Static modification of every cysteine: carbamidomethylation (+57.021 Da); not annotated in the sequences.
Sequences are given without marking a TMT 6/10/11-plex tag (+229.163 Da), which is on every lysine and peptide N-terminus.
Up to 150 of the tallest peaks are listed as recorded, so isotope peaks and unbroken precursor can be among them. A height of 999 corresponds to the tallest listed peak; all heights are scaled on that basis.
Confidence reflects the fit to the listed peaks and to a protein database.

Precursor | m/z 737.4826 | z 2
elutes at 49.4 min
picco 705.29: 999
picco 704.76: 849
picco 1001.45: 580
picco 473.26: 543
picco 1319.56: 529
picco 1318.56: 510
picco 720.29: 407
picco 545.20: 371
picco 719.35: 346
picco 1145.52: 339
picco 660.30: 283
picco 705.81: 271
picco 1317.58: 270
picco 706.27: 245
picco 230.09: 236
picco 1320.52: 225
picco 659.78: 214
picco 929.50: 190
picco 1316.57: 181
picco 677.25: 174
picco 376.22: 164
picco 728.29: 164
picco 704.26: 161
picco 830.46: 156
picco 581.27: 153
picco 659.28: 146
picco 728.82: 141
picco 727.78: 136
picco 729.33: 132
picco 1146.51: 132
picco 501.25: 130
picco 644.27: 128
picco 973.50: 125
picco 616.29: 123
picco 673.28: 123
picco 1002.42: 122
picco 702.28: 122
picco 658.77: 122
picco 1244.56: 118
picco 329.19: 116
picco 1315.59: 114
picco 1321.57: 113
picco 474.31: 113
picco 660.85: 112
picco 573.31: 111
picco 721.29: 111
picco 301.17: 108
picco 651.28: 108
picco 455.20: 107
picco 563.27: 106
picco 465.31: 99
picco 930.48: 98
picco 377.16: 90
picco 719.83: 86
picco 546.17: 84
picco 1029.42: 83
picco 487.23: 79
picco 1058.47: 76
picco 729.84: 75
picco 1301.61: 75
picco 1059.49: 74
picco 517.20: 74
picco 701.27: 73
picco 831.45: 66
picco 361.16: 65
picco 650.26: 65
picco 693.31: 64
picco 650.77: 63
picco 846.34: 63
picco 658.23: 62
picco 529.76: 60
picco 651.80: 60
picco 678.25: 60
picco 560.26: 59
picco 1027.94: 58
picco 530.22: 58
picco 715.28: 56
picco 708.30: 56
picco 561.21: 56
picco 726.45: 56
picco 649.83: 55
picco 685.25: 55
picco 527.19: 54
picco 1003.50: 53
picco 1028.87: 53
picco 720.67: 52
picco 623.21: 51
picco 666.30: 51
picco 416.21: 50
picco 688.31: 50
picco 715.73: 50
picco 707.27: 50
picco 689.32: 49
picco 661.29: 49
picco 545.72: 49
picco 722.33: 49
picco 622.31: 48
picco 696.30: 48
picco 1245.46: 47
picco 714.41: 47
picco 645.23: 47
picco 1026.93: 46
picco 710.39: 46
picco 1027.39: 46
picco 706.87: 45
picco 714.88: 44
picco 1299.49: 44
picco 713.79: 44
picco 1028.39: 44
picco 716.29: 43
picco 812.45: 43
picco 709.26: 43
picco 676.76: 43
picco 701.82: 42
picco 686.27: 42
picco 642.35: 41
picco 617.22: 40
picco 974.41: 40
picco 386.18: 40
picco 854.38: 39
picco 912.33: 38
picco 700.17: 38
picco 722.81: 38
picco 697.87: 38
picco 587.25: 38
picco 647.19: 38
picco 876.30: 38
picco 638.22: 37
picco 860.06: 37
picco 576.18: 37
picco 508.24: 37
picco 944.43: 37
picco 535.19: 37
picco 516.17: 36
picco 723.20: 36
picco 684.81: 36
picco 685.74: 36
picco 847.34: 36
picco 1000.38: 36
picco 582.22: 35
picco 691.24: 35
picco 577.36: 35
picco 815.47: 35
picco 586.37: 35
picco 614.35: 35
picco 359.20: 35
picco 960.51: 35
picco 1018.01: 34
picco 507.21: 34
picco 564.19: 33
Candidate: VSEVKPK - 98%
Molecular formula: C59[13C]12H123N12[15N]3O17; Theoretical neutral mass: 1472.9535 Da; Intensity explained: 26%; From protein: DNA replication licensing factor MCM7 (MCM7, P33993); Protein positions: 170-176; Measured neutral mass: 1472.951 Da; Residues the ladder does not order: none
Fragment ions: 301.17 is a1, 329.19 is b1, 376.22 is y1, 416.21 is b2, 455.20 is y2-H2O, 465.31 is y4²⁺, 473.26 is y2, 474.31 is y2 iso1, 501.25 is b5²⁺, 517.20 is a3, 527.19 is b3-H2O, 545.20 is b3, 573.31 is y6²⁺, 616.29 is a4, 644.27 is b4, 645.23 is b4 iso1, 728.29 is prec-H2O²⁺, 812.45 is y3-H2O, 830.46 is y3, 831.45 is y3 iso1, 929.50 is y4, 930.48 is y4 iso1, 973.50 is a5, 1001.45 is b5, 1002.42 is b5 iso1, 1145.52 is y6, 1146.51 is y6 iso1

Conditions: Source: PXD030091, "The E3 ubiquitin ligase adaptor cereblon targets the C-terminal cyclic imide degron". Organisms in this study: Homo sapiens and Bos taurus. Recorded for this sample: strain: MM.1S; material: cells. The proteins were cleaved with trypsin. Instrument used: Orbitrap Fusion Lumos. Fragmentation used: CID. Fragment tolerance: 0.5 m/z.